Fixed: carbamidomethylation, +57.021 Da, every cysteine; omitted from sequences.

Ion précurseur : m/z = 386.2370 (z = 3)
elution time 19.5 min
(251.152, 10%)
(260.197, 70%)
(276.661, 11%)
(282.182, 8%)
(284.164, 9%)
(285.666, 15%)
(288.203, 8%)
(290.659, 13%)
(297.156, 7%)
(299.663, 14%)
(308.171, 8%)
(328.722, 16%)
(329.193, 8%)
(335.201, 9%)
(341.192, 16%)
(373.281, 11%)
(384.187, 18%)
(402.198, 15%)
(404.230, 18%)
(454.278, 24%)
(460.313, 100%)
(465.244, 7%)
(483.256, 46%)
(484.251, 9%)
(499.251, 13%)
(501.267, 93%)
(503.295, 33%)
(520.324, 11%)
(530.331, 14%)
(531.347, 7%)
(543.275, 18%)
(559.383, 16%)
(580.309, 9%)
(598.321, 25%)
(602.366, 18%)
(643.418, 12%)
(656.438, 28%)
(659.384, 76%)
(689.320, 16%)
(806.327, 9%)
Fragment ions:
260.197 → y2
373.281 → y3
460.313 → y4
559.383 → y5
656.438 → y6
328.722 → y6^2
402.198 → b4
501.267 → b5
598.321 → b6
299.663 → b6^2
384.187 → b4-H2O
483.256 → b5-H2O
580.309 → b6-H2O
290.659 → b6-H2O^2
Candidate: DGTKVPVSILK
Estimated confidence: very strong, 98%
PTMs: none
Error: +2.5 ppm
Cleavages seen: 6 of 10
Measured neutral mass: 1155.689 Da

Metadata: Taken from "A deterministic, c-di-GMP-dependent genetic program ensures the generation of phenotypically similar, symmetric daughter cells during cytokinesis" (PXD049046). Organism of origin: Myxococcus xanthus. The sample: material: cells; treatment: biotin 100 µM and cephalexin 35 µg/ml; time: 4 h; medium: 1% CTT liquid medium; extract: streptavidin enrichment of biotinylated proteins, on-bead tryptic digest. For digestion, trypsin was used. Run on Orbitrap Exploris 480, fragmented with HCD.